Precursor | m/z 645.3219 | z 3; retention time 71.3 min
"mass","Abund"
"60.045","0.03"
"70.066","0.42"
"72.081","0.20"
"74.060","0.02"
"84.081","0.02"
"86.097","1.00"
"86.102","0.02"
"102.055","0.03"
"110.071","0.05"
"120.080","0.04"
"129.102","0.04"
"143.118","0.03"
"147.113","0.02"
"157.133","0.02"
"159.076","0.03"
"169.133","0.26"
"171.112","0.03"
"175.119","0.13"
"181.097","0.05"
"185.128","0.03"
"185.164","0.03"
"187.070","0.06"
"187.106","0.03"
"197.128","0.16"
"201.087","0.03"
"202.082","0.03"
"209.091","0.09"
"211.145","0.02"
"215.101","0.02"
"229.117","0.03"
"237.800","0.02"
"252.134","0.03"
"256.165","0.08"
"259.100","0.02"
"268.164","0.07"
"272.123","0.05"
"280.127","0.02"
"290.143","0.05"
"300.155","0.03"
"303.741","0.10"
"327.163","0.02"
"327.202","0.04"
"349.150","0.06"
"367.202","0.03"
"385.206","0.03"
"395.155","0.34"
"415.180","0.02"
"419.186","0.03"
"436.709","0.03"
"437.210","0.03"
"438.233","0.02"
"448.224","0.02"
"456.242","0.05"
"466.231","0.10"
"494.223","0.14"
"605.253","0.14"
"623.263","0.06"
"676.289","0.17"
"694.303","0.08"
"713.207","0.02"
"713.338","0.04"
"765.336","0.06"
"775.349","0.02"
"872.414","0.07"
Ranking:
1. (-17.03)-QPADVEAALALPVAGEEDR (confidence 0.99)
Modified residues: cyclisation to pyroglutamate on the N-terminus
Chemical formula: C83H132N22O31
Monoisotopic mass: 1932.9429 Da
Precursor error: +0.5 ppm
Intensity explained: 86%
Cleavages seen: 14 of 18
Precursor neutral mass: 1932.944 Da
Interpreted peaks: 86.097: imm(L/I); 70.066: imm(P); 395.155: b4; 169.133: internal PV-CO; 72.081: imm(V); 676.289: y6; 197.128: internal PV; 605.253: y5; 494.223: b5; 175.119: y1; 466.231: a5; 209.091: b2; 694.303: b7; 256.165: internal AAL; 872.414: y8; 268.164: internal PVA; 623.263: b6; 765.336: b8; 187.070: internal AD; 290.143: y2; 181.097: a2; 272.123: internal EAA; 327.202: internal AALA; 187.106: internal DV-CO; 185.128: internal AL; 437.210: y8++ iso1; 436.709: y8++; 102.055: imm(E); 385.206: internal EAAL; 201.087: internal EA; 300.155: internal VEA; 159.076: internal AD-CO; 419.186: y3; 171.112: internal VA; 143.118: internal VA-CO; 229.117: internal VE; 252.134: a3; 157.133: internal AL-CO; 211.145: internal LP; 415.180: internal ADVE; 280.127: b3; 775.349: y7; 215.101: internal DV

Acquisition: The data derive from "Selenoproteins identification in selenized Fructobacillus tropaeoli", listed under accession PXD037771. In terms of species, the sample is from Fructobacillus tropaeoli. Experimental condition: strain: CRL 2034; material: cell-free extract; medium: MRSf; time: 24 h growth; extract: size-exclusion chromatography selenium peak fraction, trypsin digest. Enzyme used for proteolysis: trypsin. Which instrument and fragmentation? Q Exactive HF and HCD.